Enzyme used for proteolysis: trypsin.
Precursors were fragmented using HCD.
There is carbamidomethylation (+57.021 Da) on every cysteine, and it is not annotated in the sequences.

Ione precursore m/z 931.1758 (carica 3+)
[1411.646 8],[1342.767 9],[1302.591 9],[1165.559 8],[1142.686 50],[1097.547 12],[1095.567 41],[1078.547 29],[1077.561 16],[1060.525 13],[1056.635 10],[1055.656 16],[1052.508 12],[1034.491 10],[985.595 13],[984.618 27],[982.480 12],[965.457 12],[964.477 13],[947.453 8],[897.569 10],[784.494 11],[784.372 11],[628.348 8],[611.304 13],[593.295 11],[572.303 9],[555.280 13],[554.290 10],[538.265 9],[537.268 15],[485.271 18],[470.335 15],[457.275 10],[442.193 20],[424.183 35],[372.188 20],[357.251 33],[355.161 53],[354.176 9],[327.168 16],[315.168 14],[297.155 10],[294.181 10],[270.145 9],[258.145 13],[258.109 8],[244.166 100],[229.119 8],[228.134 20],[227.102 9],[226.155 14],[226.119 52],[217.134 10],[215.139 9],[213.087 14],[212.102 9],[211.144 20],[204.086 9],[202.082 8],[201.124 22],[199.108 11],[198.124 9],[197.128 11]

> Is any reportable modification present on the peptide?
No, none.

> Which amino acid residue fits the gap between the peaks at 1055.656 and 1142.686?
Peak-to-peak difference 87.030; matches serine (S), residue mass 87.032.

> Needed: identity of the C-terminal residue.
Lysine (K).

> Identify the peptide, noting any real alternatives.
* LNSGISPDPTLPQESISASLNSLLLPK: 99%

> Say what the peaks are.
244.166 (y2 +PK), 357.251 (y3 +L), 470.335 (y4 +L), 784.494 (y7 +NSL), 897.569 (y8 +L), 984.618 (y9 +S), 1055.656 (y10 +A), 1142.686 (y11 +S), 1342.767 (y13 +SI), 228.134 (b2 +LN), 315.168 (b3 +S), 372.188 (b4 +G), 485.271 (b5 +I), 572.303 (b6 +S), 784.372 (b8 +PD), 982.480 (b10 +PT), 1095.567 (b11 +L), 226.155 (y2-H2O), 297.155 (b3-H2O), 354.176 (b4-H2O), 355.161 (b4-NH3), 554.290 (b6-H2O), 555.280 (b6-NH3), 964.477 (b10-H2O), 965.457 (b10-NH3), 1077.561 (b11-H2O), 1078.547 (b11-NH3), 457.275 (a5), 197.128 (TL-H2O internal), 198.124 (PQ-CO internal), 199.108 (PT internal), 201.124 (IS internal), 202.082 (NS internal), 211.144 (LP internal), 213.087 (PD internal), 215.139 (TL internal), 226.119 (PQ internal), 258.109 (QE internal), 258.145 (SGI internal), 442.193 (PQES internal)

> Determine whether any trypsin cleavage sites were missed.
Zero missed sites.